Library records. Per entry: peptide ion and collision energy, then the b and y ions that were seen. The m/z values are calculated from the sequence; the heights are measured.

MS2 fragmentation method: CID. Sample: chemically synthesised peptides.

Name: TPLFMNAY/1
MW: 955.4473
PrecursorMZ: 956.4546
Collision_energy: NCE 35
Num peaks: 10
312.19 6 b3
367.16 2 y3
459.26 22 b4
498.20 4 y4
590.30 26 b5
645.27 12 y5
704.34 30 b6
758.35 71 y6
775.38 100 b7
855.41 7 y7

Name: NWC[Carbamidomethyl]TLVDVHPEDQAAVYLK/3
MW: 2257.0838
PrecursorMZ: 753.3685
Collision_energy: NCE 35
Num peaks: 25
301.13 10 b2
454.25 1 y8++
461.16 7 b3
562.21 2 b4
563.26 1 b9++
567.30 1 y10++
635.82 4 y11++
664.40 1 y6
675.29 5 b5
676.31 2 b11++
685.36 25 y12++
733.82 3 b12++
742.87 15 y13++
774.36 3 b6
792.46 24 y7
848.95 18 y15++
868.89 2 b15++
889.39 2 b7
899.47 41 y16++
907.49 1 y8
979.49 100 y17++
988.46 1 b8
1056.50 1 b18++
1133.58 6 y10
1270.64 1 y11

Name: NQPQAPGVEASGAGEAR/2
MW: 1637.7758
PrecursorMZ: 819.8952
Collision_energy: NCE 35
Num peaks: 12
539.26 11 b5
560.28 1 y6
647.31 2 y7
698.84 100 y15++
718.35 2 y8
762.87 2 y16++
792.40 3 b8
847.39 4 y9
921.44 1 b9
1100.53 40 y12
1171.57 6 y13
1396.68 14 y15

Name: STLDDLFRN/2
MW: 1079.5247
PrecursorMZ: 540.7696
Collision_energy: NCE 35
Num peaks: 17
189.09 10 b2
289.16 37 y2
302.17 2 b3
390.19 2 y6++
417.20 16 b4
436.23 53 y3
446.73 49 y7++
474.74 53 b8++
497.25 11 y8++
532.22 100 b5
549.31 18 y4
645.31 15 b6
664.34 25 y5
779.37 44 y6
792.38 19 b7
892.45 41 y7
948.48 62 b8

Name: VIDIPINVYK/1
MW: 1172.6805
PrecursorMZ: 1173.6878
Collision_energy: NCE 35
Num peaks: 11
409.24 1 y3
523.29 15 y4
538.32 3 b5
636.37 7 y5
651.41 2 b6
733.42 100 y6
765.45 3 b7
846.51 78 y7
864.52 19 b8
961.54 14 y8
1027.58 9 b9

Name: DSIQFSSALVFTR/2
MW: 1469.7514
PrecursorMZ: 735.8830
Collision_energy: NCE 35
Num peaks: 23
276.17 12 y2
316.15 6 b3
423.24 100 y3
444.21 10 b4
514.28 3 y9++
522.30 54 y4
578.31 15 y10++
591.28 28 b5
634.85 18 y11++
635.39 63 y5
678.31 22 b6
706.42 26 y6
765.34 9 b7
793.46 32 y7
836.38 18 b8
880.49 59 y8
949.46 35 b9
1027.56 56 y9
1048.53 69 b10
1155.62 26 y10
1195.60 18 b11
1268.70 1 y11
1296.65 9 b12

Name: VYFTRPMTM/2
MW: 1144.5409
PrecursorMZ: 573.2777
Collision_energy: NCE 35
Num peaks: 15
251.11 5 y2
263.14 32 b2
410.21 7 b3
442.21 7 y7++
479.20 37 y4
498.75 17 b8++
511.26 4 b4
523.74 6 y8++
635.30 12 y5
667.36 42 b5
736.35 26 y6
883.42 100 y7
895.45 8 b7
996.50 8 b8
1046.48 3 y8

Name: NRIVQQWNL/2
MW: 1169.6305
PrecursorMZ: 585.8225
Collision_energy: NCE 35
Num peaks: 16
246.14 15 y2
271.15 7 b2
384.24 7 b3
432.22 17 y3
463.25 14 b7++
483.30 50 b4
520.28 100 b8++
528.80 7 y8++
560.28 27 y4
611.36 35 b5
688.34 28 y5
739.42 33 b6
787.41 5 y6
900.49 8 y7
925.50 44 b7
1039.54 2 b8

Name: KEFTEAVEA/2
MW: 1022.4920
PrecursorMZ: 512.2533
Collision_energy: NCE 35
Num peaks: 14
219.10 15 y2
258.14 2 b2
318.17 4 y3
353.67 2 b6++
389.20 10 y4
403.21 22 b7++
405.21 4 b3
467.73 100 b8++
518.25 2 y5
619.29 3 y6
635.30 10 b5
706.34 16 b6
805.41 70 b7
934.45 15 b8

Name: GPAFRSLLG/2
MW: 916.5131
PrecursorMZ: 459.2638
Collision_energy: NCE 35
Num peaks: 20
155.08 3 b2
189.12 15 y2
226.12 3 b3
265.15 2 b5++
302.21 3 y3
308.66 2 b6++
365.21 12 b7++
373.19 9 b4
382.23 29 y7++
389.24 4 y4
421.75 100 b8++
430.75 89 y8++
529.29 8 b5
545.34 7 y5
616.32 8 b6
692.41 10 y6
729.40 26 b7
763.45 12 y7
842.49 3 b8
860.50 2 y8